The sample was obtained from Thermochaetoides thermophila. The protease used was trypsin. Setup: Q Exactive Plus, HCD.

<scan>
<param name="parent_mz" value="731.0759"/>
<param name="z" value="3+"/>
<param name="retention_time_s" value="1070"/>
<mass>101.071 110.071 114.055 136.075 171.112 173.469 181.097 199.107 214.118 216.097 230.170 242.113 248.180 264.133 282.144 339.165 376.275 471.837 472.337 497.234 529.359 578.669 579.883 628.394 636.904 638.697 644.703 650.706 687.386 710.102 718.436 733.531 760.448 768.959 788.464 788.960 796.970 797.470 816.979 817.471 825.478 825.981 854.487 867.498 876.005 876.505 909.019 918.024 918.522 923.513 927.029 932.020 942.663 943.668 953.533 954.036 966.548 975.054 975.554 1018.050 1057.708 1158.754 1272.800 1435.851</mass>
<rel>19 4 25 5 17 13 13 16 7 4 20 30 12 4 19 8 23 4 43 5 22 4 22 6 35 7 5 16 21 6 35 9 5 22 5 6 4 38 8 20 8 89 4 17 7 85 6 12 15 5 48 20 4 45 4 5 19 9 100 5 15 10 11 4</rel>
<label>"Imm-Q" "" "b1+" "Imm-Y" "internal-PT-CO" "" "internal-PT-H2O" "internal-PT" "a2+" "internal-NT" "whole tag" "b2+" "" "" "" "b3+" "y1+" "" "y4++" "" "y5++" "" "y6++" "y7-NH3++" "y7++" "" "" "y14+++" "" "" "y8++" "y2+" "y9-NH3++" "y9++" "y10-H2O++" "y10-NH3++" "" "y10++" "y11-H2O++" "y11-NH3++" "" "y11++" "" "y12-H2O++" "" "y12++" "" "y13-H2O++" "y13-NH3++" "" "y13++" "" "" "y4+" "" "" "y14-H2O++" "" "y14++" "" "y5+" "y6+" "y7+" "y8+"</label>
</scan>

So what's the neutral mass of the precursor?
Using (m/z − 1.00728) × 3, the mass is 2190.206 Da.

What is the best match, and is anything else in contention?
[Acetyl]-AQPTTGGTYNTNPLK[TMT6plex]K[TMT6plex] [confident, 99%]